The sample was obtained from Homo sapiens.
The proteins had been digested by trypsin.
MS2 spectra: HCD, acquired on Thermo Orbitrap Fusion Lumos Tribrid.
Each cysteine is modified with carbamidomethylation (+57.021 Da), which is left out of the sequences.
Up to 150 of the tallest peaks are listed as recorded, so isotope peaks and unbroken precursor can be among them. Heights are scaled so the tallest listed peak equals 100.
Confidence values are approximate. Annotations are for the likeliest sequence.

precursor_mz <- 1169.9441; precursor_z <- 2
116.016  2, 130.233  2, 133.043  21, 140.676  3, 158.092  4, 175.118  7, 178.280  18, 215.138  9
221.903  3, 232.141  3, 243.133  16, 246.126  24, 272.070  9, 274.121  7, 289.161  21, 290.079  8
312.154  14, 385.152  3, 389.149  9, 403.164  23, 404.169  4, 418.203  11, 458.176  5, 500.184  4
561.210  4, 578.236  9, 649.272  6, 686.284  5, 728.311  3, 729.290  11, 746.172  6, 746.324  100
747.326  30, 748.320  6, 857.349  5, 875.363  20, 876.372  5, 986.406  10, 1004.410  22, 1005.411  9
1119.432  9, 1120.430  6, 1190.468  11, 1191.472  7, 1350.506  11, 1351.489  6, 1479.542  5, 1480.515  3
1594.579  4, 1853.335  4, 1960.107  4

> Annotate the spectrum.
y1+ (175.12); y2+ (232.14); y3+ (289.16); y4+ (418.20); y5+ (578.24); y6+ (649.27); y7+ (746.32); y8+ (875.36); y9+ (1004.41); y10+ (1119.43); y11+ (1190.47); y12+ (1350.51); y13+ (1479.54); y14+ (1594.58); b2+ (243.13); b3+ (403.16); y1-NH3+ (158.09); y5-NH3+ (561.21); y7-H2O+ (728.31); y7-NH3+ (729.29); y8-H2O+ (857.35); y9-H2O+ (986.41); b3-H2O+ (385.15); a2+ (215.14); internal CI-CO (246.13); internal EC-H2O (272.07); internal CI (274.12); internal EC (290.08); internal CID (389.15); C(cam) immonium (133.04); b3+ iso1 (404.17); y7+ iso1 (747.33); y8+ iso1 (876.37); y9+ iso1 (1005.41); y10+ iso1 (1120.43); y11+ iso1 (1191.47)

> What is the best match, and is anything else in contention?
LECIDNDECADEEPACEGGR [very strong, 99%]

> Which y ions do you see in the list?
y1, y2, y3, y4, y5, y6, y7, y8, y9, y10, y11, y12, y13 and y14.